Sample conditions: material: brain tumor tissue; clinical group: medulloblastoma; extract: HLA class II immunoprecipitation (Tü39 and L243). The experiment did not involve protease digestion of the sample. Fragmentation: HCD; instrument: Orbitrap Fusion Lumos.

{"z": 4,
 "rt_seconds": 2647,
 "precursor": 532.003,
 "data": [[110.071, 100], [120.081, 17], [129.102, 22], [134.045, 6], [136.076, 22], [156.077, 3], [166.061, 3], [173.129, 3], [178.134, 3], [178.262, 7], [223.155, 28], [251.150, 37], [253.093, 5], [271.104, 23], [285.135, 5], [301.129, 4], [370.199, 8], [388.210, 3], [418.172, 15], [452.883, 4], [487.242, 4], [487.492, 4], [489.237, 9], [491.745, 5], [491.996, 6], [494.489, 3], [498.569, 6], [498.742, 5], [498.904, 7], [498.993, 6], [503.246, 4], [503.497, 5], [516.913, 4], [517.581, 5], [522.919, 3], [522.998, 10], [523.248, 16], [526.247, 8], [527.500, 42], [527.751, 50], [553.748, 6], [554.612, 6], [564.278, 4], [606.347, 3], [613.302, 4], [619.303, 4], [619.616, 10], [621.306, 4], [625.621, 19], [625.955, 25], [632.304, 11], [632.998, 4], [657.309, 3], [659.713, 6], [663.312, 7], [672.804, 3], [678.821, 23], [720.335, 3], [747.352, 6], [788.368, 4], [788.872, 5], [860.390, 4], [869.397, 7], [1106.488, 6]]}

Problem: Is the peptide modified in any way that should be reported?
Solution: No modification to report.

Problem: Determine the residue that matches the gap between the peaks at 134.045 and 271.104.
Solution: The gap amounts to 137.059; the matching residue is histidine (H) at residue mass 137.059.

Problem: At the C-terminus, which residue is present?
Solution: D, aspartate.

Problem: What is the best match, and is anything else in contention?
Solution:
1. HLHYIERYEDHTIFHD - 99%

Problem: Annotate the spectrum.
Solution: immonium H (110.071) | immonium F (120.081) | y(1) (134.045) | immonium Y (136.076) | a(2) (223.155) | b(2) (251.150) | y(2)-H2O (253.093) | y(2) (271.104) | internal FH (285.135) | internal HY (301.129) | b(3)-H2O (370.199) | b(3) (388.210) | y(3) (418.172) | b(10)+++ (452.883) | b(11)+++ (498.569) | b(11)+++ M+1 (498.904) | prec-H2O++++ (527.500) | prec-NH3++++ (527.751) | b(9)++ (621.306) | y(14)+++ (625.621) | y(14)+++ M+1 (625.955) | y(5) (632.304) | y(15)+++ (663.312) | b(10)++ (678.821) | b(11)++ (747.352) | b(12)-H2O++ (788.872) | y(13)-H2O++ (860.390) | y(13)++ (869.397)

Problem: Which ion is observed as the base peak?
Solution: The m/z 110.071 peak is immonium H, meaning the immonium ion of histidine.

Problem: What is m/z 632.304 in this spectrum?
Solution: The peak at m/z 632.304 is the ion y(5), which here means the last 5 residues (TIFHD), charge 1+.

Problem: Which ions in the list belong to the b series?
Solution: b2, b3, b9, b10 and b11.

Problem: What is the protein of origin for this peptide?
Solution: Small ribosomal subunit protein uS5m (MRPS5, P82675), residues 278 to 293.